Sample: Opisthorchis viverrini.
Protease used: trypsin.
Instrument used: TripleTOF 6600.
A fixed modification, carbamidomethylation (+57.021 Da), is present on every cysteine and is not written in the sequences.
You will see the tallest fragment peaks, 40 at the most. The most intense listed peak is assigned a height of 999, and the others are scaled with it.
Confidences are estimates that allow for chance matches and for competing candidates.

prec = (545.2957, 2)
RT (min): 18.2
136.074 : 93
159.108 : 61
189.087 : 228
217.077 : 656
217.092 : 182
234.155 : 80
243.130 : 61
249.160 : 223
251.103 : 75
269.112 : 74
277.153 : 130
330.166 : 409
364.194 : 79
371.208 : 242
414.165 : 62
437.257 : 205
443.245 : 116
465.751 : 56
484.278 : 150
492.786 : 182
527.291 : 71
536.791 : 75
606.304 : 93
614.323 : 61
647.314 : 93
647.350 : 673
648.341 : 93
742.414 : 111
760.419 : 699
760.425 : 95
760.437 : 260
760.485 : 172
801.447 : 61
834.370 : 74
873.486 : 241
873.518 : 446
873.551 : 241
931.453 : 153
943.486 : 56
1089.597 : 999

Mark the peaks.
371.208 -> y3 +HSK, 484.278 -> y4 +I, 647.350 -> y5 +Y, 760.437 -> y6 +I, 873.518 -> y7 +I, 437.257 -> y7++, 217.077 -> b2 +SE, 330.166 -> b3 +I, 443.245 -> b4 +I, 606.304 -> b5 +Y, 943.486 -> b8 +IHS, 742.414 -> y6-H2O, 492.786 -> y8-H2O++, 189.087 -> a2, 536.791 -> precursor-NH3++, 1089.597 -> precursor, 243.130 -> internal EI, 249.160 -> internal IY-CO, 277.153 -> internal IY, 527.291 -> internal IYIH, 136.074 -> Y immonium

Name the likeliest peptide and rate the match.
SEIIYIHSK 99%

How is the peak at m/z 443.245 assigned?
m/z 443.245 is assigned as b4, that is, the first 4 residues (SEII), charge 1+.

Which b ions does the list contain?
b2, b3, b4, b5 and b8.

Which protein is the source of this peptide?
Phospholipase (T265_05014, A0A074ZXN8), residues 1071 to 1079; the same sequence is also encoded elsewhere (other genes: 1).